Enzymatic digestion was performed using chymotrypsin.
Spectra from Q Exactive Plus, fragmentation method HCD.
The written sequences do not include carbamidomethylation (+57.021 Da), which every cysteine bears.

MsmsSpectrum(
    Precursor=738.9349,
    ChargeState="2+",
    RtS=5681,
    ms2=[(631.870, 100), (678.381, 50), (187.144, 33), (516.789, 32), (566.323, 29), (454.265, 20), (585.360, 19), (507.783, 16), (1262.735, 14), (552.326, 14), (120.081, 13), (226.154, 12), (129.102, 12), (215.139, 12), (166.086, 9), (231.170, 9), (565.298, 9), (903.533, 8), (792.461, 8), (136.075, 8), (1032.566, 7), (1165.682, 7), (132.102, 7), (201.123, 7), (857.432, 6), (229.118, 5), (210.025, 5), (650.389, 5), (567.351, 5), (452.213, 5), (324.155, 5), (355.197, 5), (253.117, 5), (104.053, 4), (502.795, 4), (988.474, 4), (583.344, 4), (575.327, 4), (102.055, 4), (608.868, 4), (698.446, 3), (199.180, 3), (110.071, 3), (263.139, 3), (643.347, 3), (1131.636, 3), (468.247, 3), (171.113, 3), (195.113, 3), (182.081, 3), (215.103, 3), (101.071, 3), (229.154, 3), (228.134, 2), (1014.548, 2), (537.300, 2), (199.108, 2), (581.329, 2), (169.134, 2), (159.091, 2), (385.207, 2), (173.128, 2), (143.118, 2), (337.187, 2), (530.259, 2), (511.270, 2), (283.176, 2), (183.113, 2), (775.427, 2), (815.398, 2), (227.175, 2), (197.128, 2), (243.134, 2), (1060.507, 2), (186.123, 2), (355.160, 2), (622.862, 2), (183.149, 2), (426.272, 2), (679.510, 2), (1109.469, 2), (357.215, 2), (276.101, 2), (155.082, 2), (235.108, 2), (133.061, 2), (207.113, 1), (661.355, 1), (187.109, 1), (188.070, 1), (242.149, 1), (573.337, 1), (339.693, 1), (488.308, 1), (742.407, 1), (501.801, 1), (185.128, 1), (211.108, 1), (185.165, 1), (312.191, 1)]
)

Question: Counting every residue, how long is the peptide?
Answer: A total of 13 residues.

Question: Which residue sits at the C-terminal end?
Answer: Leucine or isoleucine (L/I)

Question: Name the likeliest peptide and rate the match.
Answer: TLPPEQLLPKEVL, probability 0.99

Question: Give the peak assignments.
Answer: 101.071 [imm(Q)]; 102.055 [imm(E)]; 132.102 [y1]; 187.144 [a2]; 197.128 [b2-H2O]; 215.139 [b2]; 231.170 [y2]; 312.191 [b3]; 324.155 [int(PPE)]; 337.187 [int(PKE-H2O)]; 355.160 [int(PEQ)]; 355.197 [int(PKE)]; 357.215 [int(KEV)]; 452.213 [int(PPEQ)]; 454.265 [int(PKEV)]; 468.247 [int(PEQL)]; 488.308 [y4]; 565.298 [int(PPEQL)]; 567.351 [y5-H2O]; 581.329 [int(PEQLL)]; 583.344 [y10++]; 585.360 [y5]; 622.862 [y11-H2O++]; 631.870 [y11++]; 678.381 [int(PPEQLL)]; 698.446 [y6]; 1165.682 [y10]; 1262.735 [y11]